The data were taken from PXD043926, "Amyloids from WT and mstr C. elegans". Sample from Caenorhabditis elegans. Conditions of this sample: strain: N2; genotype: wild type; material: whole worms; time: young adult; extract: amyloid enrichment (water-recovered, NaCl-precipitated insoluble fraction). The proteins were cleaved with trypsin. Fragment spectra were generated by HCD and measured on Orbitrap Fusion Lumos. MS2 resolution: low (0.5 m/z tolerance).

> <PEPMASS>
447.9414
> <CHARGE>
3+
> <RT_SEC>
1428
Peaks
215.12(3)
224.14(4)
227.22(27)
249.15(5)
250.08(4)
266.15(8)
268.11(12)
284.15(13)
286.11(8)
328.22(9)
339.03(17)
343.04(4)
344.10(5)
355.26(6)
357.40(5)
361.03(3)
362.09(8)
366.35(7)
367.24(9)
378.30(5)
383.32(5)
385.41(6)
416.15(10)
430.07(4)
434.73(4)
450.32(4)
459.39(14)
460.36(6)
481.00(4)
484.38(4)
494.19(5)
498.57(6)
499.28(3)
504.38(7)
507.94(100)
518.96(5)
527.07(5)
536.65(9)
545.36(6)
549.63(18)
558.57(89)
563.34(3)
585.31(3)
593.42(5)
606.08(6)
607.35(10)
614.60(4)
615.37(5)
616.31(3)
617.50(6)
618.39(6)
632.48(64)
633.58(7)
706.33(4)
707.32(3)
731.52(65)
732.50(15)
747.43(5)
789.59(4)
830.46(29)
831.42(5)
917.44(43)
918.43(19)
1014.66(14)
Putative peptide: LITPSVVSERLK - 99%
Modifications: none
Elemental formula: C60H108N16O18
Error: -0.3 ppm
Protein: Small ribosomal subunit protein eS25 (rps-25, P52821)
Residues: 63-74
Organism: Caenorhabditis elegans
Observed mass: 1340.802 Da
Explained peaks:
m/z 227.22: b2
m/z 328.22: b3
m/z 339.03: y9^3
m/z 366.35: y6^2
m/z 416.15: y3 or y7^2
m/z 459.39: y8^2
m/z 507.94: y9^2
m/z 545.36: y4
m/z 558.57: y10^2
m/z 632.48: y5
m/z 633.58: y5 13C
m/z 731.52: y6
m/z 732.50: y6 13C
m/z 830.46: y7
m/z 831.42: y7 13C
m/z 917.44: y8
m/z 918.43: y8 13C
m/z 1014.66: y9